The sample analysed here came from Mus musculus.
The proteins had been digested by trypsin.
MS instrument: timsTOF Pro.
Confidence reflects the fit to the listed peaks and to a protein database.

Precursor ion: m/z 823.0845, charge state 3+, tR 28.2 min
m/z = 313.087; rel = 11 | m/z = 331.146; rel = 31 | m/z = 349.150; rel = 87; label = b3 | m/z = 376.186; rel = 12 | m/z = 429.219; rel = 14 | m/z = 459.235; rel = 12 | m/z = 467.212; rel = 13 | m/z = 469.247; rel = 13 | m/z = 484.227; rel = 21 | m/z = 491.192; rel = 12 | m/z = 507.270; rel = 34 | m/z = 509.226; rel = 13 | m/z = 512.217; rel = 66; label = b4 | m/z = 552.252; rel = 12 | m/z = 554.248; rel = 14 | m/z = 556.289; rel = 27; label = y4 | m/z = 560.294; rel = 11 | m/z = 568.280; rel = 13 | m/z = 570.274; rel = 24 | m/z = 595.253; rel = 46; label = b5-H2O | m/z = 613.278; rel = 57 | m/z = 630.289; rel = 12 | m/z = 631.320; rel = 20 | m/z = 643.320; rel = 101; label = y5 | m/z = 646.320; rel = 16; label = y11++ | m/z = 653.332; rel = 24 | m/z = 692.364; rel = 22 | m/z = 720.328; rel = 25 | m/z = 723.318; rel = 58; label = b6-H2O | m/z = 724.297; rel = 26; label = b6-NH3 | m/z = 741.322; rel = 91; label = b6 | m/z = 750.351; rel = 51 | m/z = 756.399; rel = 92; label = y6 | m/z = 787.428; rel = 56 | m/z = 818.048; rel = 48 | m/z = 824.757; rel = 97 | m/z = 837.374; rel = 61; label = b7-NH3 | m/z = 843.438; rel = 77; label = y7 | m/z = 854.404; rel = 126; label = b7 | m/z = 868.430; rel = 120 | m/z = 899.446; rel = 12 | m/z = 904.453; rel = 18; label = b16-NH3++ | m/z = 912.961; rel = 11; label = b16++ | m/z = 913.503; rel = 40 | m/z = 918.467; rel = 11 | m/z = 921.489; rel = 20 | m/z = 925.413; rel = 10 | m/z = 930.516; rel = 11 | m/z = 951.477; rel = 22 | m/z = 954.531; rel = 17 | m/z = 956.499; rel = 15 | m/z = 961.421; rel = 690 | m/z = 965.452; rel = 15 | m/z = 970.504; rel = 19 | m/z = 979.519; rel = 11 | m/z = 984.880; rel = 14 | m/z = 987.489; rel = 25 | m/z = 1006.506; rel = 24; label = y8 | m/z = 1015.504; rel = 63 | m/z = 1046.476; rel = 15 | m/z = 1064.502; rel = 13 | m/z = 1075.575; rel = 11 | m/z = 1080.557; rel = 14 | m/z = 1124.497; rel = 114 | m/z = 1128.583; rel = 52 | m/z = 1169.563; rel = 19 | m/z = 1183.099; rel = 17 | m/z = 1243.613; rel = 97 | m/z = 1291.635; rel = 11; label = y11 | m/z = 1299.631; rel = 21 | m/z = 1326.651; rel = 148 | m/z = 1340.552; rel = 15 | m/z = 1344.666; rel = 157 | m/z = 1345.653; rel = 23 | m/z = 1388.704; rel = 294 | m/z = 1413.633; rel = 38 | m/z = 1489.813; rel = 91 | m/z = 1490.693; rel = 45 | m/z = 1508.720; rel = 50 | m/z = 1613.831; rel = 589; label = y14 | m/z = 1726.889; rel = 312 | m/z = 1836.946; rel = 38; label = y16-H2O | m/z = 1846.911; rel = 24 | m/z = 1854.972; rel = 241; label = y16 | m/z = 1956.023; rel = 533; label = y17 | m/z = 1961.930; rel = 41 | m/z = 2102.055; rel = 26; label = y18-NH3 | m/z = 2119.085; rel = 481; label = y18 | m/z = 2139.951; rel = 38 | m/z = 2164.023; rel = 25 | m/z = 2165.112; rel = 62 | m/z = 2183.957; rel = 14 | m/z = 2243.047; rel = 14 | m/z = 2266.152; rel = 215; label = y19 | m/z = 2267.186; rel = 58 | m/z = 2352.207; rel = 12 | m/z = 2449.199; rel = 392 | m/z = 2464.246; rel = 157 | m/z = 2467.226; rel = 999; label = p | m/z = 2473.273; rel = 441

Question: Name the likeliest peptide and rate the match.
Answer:
  NSFYTQLPKPPSTYSLSSFFR: confident, 99%
Probably co-isolated: DNFHGLAIFLDTYPNDETTER (3+), giving b8 868.430, y8 961.421, b9 1015.504, b10 1128.583, b11 1243.613, y11 1340.552, b12 1344.666